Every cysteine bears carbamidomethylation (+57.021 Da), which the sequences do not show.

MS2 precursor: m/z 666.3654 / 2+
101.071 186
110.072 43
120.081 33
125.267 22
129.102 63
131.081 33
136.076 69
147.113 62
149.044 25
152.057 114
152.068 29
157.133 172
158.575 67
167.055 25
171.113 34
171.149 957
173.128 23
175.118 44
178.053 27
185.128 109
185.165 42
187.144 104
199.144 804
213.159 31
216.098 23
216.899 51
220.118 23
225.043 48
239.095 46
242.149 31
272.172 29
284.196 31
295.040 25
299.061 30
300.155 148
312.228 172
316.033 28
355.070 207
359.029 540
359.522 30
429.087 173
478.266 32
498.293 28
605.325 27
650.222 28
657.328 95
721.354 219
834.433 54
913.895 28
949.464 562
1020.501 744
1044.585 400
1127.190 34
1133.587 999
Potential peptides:
#1 VVLADINESMLK | high, 99%
Modifications: none | Elemental formula: C58H102N14O19S | Monoisotopic mass: 1330.7166 Da | Matched intensity: 65% | Bond coverage: 7 of 11 | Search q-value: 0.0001 | From protein: Ubiquinone/menaquinone biosynthesis C-methyltransferase UbiE (ubiE, P0A888) | Residues: 91-102
Fragment annotation: 129.102 is y1-H2O; 147.113 is y1; 157.133 is internal-LA-CO; 171.149 is a2; 185.128 is internal-LA; 185.165 is internal-VL-CO; 199.144 is b2; 213.159 is internal-VL; 284.196 is internal-VLA; 300.155 is internal-LAD; 312.228 is b3; 478.266 is y4; 498.293 is b5; 721.354 is y6; 834.433 is y7; 949.464 is y8; 1020.501 is y9; 1133.587 is y10

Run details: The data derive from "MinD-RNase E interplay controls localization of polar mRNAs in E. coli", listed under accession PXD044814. organism=Escherichia coli. Digestion of the proteins employed trypsin. The measurements were made on Q Exactive Plus. Charge deconvolution was applied to those fragments whose charge was readable.